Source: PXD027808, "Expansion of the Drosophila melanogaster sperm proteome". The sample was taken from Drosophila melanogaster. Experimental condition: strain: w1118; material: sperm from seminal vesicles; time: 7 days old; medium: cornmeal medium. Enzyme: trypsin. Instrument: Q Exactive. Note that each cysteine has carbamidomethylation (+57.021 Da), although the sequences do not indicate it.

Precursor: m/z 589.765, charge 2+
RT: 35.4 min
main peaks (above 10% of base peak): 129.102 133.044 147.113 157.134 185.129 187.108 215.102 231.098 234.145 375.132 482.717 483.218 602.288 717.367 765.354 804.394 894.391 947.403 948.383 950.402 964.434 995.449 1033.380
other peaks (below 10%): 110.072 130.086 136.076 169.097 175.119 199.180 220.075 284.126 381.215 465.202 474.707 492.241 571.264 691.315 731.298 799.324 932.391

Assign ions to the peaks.
- y_1 +K, 147.11
- y_2 +S, 234.15
- y_3 +F, 381.22
- y_7, 717.37
- y_8 +S, 804.39
- y_9 +C, 964.43
- y_9^2, 482.72
- b_2 +DV, 215.10
- b_3 +C, 375.13
- y_1-H2O, 129.10
- y_1-NH3, 130.09
- y_9-NH3, 947.40
- a_2, 187.11
- immonium H, 110.07
- immonium C(cam), 133.04

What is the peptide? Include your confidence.
DVCSGAHAFSK
Reliability: 99%

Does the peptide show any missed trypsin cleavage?
No, none.

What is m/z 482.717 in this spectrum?
mz=482.717; ion=y_9^2; description=the last 9 residues (CSGAHAFSK), charge 2+

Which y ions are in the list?
y1, y2, y3, y7, y8 and y9.

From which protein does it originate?
NADH-ubiquinone oxidoreductase 75 kDa subunit, mitochondrial (ND-75, Q94511), residues 465 to 475; number of other genes with the same peptide: 1.